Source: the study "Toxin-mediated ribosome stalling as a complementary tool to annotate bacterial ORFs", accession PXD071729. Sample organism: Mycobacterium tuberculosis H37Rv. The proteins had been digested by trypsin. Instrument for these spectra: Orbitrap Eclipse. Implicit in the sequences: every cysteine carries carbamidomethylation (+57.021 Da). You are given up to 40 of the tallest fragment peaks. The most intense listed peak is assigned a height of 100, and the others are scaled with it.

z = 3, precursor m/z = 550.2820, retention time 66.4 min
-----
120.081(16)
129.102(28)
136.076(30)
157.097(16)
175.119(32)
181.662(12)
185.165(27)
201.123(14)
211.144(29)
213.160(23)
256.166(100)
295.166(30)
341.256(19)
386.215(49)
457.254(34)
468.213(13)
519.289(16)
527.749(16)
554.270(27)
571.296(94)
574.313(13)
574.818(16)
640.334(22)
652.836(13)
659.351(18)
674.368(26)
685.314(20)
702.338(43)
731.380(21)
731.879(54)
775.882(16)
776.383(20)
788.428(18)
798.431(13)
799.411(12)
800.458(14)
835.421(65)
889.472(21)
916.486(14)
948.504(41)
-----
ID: SSVASAAWTGELADRK (prob. 0.60)
Measured neutral mass: 1647.824 Da
Interpreted peaks:
- y1-18, 129.102
- y8, 889.472
- y7, 788.428
- y12^2, 652.836